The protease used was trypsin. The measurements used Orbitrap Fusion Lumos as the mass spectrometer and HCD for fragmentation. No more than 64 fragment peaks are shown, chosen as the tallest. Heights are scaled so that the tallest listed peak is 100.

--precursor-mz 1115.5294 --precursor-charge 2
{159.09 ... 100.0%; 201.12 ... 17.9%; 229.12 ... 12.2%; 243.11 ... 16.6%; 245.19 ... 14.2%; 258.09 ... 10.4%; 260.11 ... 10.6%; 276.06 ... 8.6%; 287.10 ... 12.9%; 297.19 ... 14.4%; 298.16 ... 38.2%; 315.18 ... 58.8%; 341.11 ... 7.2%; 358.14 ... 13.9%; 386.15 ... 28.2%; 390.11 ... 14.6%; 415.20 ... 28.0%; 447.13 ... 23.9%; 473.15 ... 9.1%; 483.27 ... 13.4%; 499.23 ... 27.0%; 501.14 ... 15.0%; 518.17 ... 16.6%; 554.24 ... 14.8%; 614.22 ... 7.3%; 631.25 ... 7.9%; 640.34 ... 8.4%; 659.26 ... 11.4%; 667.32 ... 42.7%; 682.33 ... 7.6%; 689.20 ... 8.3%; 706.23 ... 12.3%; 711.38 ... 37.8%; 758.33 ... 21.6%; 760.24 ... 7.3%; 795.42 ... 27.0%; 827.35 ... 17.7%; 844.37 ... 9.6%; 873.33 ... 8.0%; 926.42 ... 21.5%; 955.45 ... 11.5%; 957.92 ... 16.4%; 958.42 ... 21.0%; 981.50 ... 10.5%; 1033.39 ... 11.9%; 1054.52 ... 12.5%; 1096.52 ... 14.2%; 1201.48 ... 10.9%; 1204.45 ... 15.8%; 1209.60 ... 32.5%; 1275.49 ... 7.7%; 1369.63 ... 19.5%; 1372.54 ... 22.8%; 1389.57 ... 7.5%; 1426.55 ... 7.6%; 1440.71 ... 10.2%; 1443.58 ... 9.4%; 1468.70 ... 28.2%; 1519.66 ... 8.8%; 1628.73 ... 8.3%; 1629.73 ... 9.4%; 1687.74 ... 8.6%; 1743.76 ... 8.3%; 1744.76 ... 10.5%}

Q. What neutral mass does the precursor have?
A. 2229.044 Da = 2 × (m/z − 1.00728).

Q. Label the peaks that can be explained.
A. {"245.19": "y2", "1519.66": "y13", "1687.74": "y15", "229.12": "b2", "415.20": "b3", "640.34": "b5", "711.38": "b6", "1096.52": "b9", "1209.60": "b10", "1369.63": "b11", "1468.70": "b12", "1628.73": "b13", "1743.76": "b14", "957.92": "b16(2+)", "201.12": "a2", "1440.71": "a12", "243.11": "internal NGA", "287.10": "internal DNG", "297.19": "internal KPA", "358.14": "internal DNGA", "386.15": "internal PC[+57.0215]Q", "390.11": "internal C[+57.0215]DN", "447.13": "internal C[+57.0215]DNG", "483.27": "internal WKPA", "499.23": "internal PC[+57.0215]QI", "554.24": "internal PAPC[+57.0215]Q", "659.26": "internal PC[+57.0215]QIC[+57.0215]", "667.32": "internal PAPC[+57.0215]QI", "758.33": "internal PC[+57.0215]QIC[+57.0215]V", "159.09": "immonium W", "958.42": "b16(2+) 13C", "1629.73": "b13 13C", "1744.76": "b14 13C"}

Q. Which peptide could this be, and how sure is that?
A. DIWKPAPC[+57.0215]QIC[+57.0215]VC[+57.0215]DNGAIL
Conf.: almost certain

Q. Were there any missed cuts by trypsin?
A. None were missed.

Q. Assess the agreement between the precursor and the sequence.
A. The calculated m/z comes out at 1115.5263, for an error of +2.8 ppm.